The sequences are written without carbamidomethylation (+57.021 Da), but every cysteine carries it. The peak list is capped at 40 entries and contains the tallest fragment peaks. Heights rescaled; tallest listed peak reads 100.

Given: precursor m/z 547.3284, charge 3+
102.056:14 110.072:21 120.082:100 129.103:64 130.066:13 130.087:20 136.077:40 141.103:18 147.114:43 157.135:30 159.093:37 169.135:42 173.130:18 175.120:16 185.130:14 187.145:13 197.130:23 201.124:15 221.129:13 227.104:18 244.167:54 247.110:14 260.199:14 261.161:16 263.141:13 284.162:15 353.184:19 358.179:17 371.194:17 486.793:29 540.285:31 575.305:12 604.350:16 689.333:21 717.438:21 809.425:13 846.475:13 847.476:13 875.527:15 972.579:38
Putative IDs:
  IAPVSSIPSASEILKK, fairly high
Precursor mass error: +4.7 ppm
Share of listed intensity explained: 31%
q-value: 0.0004
Neutral mass: 1638.963 Da
Order not shown by the fragments: I1-A2, P3-I7, S9-K15
Identified fragments:
102.06: Imm-E
129.10: y1-H2O
130.09: y1-NH3
147.11: y1
157.14: a2
185.13: b2
284.16: internal PVS
371.19: internal PVSS
486.79: y9++
875.53: y8
972.58: y9

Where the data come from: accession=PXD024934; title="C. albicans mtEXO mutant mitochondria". Taxon: Candida albicans. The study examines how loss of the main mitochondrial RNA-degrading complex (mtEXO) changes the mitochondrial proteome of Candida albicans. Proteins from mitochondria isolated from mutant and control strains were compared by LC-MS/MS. The sample: material: isolated mitochondria; extract: FASP trypsin digest. The enzyme used for digestion was trypsin. Acquisition: HCD on LTQ Orbitrap Elite.